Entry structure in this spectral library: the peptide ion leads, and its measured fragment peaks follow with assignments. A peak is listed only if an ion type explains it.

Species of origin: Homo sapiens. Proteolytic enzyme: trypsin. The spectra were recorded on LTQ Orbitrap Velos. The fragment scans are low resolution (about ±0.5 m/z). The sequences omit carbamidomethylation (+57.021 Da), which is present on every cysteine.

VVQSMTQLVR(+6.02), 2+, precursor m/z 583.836
199.12 [0.10] = b2+
280.16 [0.16] = y2+
327.13 [0.14] = b3+
393.21 [0.12] = y3+
484.67 [1.00] = y8++
622.31 [0.55] = y5+
646.25 [0.09] = b6+
753.40 [0.21] = y6+
840.34 [0.49] = y7+
887.29 [0.20] = b8+
951.29 [0.23] = y8-NH3+
952.28 [0.11] = y8-NH3+ isotope
968.37 [0.39] = y8+
986.34 [0.34] = b9+
Match confidence: confident, 99%